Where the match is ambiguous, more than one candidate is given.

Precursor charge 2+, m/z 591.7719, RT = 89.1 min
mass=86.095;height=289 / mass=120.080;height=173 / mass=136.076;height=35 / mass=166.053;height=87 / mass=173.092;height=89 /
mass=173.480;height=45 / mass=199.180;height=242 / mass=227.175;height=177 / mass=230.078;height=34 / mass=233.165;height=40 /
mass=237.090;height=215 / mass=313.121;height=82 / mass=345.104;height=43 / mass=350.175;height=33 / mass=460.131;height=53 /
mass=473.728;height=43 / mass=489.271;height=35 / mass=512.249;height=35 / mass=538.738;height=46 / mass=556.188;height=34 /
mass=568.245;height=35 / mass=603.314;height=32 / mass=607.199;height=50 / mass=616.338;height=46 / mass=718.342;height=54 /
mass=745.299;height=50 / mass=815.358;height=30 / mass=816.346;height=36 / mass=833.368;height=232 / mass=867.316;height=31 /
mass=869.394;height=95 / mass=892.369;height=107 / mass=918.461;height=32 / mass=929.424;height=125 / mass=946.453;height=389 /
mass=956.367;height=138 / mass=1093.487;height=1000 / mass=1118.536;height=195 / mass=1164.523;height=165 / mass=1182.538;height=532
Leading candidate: LLFDNDDLM[Oxidation]A - very strong
Mods: oxidation on M9; Chemical formula: C51H79N11O19S; Calculated monoisotopic mass: 1181.5274 Da; Precursor error: +1.5 ppm; Bonds covered: 7 of 9; Protein: Proton-coupled zinc antiporter SLC30A5 (SLC30A5, Q8TAD4); Residues: 164-173
Fragment matches: 1093.487: b9 | 1182.538: prec | 946.453: b8 | 86.095: immonium L/I | 199.180: a2 | 833.368: b7 | 237.090: y2 | 227.175: b2 | 120.080: immonium F | 956.367: y8 | 929.424: b8-NH3 | 892.369: y8-CH4SO | 173.092: y2-CH4SO | 718.342: b6 | 460.131: internal-DNDD | 745.299: y7-CH4SO | 345.104: internal-DND | 816.346: b7-NH3 | 489.271: b4 | 230.078: internal-DN | 350.175: y3 | 603.314: b5 | 918.461: a8 | 815.358: b7-H2O

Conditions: The sample is from Homo sapiens. Sample conditions: run type: fraction series; strain: SK-N-MC expressing HLA-A*02:01; material: cells; health: Ewing sarcoma; treatment: untreated; extract: HLA class I peptides (bb7.2 immunoprecipitation); fraction: 1. Protease digestion: not performed. The mass spectrometer used for acquisition was Orbitrap Fusion.